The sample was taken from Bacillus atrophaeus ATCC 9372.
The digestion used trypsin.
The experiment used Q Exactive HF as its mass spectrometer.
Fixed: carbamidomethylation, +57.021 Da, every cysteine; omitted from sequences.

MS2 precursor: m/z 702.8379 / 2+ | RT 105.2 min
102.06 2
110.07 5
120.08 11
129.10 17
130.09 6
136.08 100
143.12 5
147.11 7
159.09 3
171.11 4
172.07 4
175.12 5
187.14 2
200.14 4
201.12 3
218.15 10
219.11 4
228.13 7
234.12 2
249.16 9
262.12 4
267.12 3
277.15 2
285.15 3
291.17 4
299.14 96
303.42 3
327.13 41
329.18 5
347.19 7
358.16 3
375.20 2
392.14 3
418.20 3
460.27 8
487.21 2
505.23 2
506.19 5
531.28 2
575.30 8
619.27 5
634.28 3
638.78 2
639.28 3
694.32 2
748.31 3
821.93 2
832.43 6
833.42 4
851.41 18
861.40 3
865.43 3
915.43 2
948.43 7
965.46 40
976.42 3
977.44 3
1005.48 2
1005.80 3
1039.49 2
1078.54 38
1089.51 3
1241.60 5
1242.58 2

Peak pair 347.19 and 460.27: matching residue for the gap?
They sit 113.08 apart, and that matches leucine or isoleucine (L/I) (residue mass 113.08).

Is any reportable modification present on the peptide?
Nope.

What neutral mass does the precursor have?
Using (m/z − 1.00728) × 2, the mass is 1403.661 Da.

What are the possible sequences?
YYINFEDLEAK - near certain, 99%

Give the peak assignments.
147.11,y1 +K
218.15,y2 +A
347.19,y3 +E
460.27,y4 +L
575.30,y5 +D
851.41,y7 +FE
965.46,y8 +N
1078.54,y9 +I
1241.60,y10 +Y
327.13,b2 +YY
129.10,y1-H2O
130.09,y1-NH3
200.14,y2-H2O
201.12,y2-NH3
329.18,y3-H2O
948.43,y8-NH3
299.14,a2
694.32,precursor-NH3++
228.13,int. IN
234.12,int. NF-CO
249.16,int. YI-CO
262.12,int. NF
277.15,int. YI
358.16,int. EDL
375.20,int. INF
392.14,int. FED
505.23,int. FEDL
506.19,int. NFED
102.06,E immonium
120.08,F immonium
136.08,Y immonium